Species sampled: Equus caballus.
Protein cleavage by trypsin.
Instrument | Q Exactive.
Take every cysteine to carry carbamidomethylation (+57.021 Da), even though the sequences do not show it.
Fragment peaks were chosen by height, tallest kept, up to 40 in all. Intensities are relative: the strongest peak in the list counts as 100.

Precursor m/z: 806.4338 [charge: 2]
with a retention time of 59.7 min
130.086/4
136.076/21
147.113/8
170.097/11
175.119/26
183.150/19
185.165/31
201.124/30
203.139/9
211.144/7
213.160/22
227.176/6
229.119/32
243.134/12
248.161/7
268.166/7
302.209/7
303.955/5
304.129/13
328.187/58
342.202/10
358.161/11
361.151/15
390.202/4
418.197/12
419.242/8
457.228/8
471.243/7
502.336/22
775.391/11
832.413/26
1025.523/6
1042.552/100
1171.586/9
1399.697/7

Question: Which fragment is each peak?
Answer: 175.12: y1, 183.15: int(PL-CO), 185.17: a2, 201.12: int(LD-CO), 211.14: int(PL), 213.16: b2, 229.12: int(LD), 243.13: int(LE), 268.17: int(PLG), 328.19: b3, 342.20: int(LDL), 358.16: int(DLE), 419.24: y3, 471.24: int(LDLE), 775.39: y6, 832.41: y7, 1025.52: y9-NH3, 1042.55: y9, 1171.59: y10, 1399.70: y12

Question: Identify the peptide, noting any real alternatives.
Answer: VLDLEPLGPVCPFR (99%)

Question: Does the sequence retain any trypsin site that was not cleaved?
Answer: No.

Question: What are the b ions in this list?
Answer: b2 and b3.

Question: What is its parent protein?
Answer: Decorin (DCN, O46542), residues 45 to 58.

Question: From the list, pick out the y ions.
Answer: y1, y3, y6, y7, y9, y10 and y12.